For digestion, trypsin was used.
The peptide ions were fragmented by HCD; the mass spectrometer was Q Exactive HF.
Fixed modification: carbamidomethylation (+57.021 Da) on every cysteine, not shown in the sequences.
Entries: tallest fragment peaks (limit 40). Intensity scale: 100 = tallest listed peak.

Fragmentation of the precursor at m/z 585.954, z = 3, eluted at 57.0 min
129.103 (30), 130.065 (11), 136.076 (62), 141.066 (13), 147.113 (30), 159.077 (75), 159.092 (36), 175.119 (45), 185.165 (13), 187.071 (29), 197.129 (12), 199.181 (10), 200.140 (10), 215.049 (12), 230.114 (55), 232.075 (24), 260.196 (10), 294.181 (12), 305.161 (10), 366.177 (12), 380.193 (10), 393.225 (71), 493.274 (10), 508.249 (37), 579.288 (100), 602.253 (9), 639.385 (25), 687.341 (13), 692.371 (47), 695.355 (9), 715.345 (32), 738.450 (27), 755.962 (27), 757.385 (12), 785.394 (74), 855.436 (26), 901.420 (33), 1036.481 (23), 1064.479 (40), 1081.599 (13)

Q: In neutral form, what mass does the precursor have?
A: A neutral mass of 1754.840 Da follows from (m/z − 1.00728) × 3.

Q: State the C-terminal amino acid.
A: That is arginine (R).

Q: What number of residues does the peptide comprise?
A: 15 residues.

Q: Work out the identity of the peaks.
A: [(175.12, "y1"), (393.23, "y3"), (508.25, "y4"), (579.29, "y5"), (692.37, "y6"), (855.44, "y7"), (785.39, "y13^2+"), (187.07, "b2"), (602.25, "b6"), (901.42, "b8"), (1064.48, "b9"), (305.16, "y2-17"), (159.08, "a2"), (1036.48, "a9"), (136.08, "Y immonium"), (159.09, "W immonium")]

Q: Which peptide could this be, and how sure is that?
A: DAGSDRIWYIADAFR
Confidence: 99%
Alternatives: none close

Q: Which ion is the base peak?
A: It is y5 at m/z 579.288: the last 5 residues (ADAFR), charge 1+.

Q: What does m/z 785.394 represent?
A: What appears at m/z 785.394 is y13^2+, namely the last 13 residues (GSDRIWYIADAFR), charge 2+.

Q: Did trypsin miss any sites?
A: 1: after R6.

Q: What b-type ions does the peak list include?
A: b2, b6, b8 and b9.